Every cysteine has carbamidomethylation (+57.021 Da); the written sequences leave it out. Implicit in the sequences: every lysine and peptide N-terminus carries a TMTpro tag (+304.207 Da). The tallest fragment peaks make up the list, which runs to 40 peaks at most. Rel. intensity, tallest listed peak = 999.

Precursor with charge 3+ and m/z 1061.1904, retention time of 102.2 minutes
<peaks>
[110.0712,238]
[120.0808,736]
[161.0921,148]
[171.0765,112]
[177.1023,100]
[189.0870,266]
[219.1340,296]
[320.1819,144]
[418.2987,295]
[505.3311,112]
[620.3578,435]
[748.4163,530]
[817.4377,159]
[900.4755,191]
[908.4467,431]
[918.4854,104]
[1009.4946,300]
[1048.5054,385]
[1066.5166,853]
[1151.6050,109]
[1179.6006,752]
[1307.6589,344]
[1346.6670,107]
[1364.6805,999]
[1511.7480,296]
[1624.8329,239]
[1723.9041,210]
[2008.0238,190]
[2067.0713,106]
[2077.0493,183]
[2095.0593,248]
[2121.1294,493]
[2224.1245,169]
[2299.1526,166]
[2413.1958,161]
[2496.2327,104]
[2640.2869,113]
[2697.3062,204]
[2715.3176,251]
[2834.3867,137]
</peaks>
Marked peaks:
H immonium	110.0712
F immonium	120.0808
internal-TS-CO	161.0921
internal-TS-H2O	171.0765
internal-TS	189.0870
y2	219.1340
y3	320.1819
b1	418.2987
b2	505.3311
b3	620.3578
b4	748.4163
b5	908.4467
b6	1009.4946
b7-H2O	1048.5054
b7	1066.5166
a8	1151.6050
b8	1179.6006
b9	1307.6589
b10-H2O	1346.6670
b10	1364.6805
b11	1511.7480
b12	1624.8329
b13	1723.9041
b15	2008.0238
a16	2067.0713
b16-H2O	2077.0493
b16	2095.0593
b17-H2O	2224.1245
b18	2299.1526
b20	2413.1958
b21-H2O	2496.2327
b23-H2O	2640.2869
b24-H2O	2697.3062
b24	2715.3176
Rank 1: LSDQCTGLQGFLVFHSFGGGTGSGFTSL, firm
Molecular formula: C136[13C]7H214N34[15N]2O44S
Calculated mass: 3180.5511 Da
Explained intensity: 90%
Bond coverage: 20 of 27
Protein match: Tubulin alpha-4A chain (Tuba4a, Q5XIF6)
Taxon: Rattus norvegicus
Measured neutral mass: 3180.549 Da
Specificity: one end was not made by the enzyme

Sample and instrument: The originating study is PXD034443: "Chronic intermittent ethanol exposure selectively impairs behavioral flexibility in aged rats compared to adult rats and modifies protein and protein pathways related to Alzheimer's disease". The sample analysed here came from Rattus norvegicus. Conditions of this sample: material: hippocampus; time: aged (70 weeks old at start); tmt mix: ethanol gavage and water gavage rats; fraction: 15. The sample was digested using trypsin. The mass spectrometer was Q Exactive HF.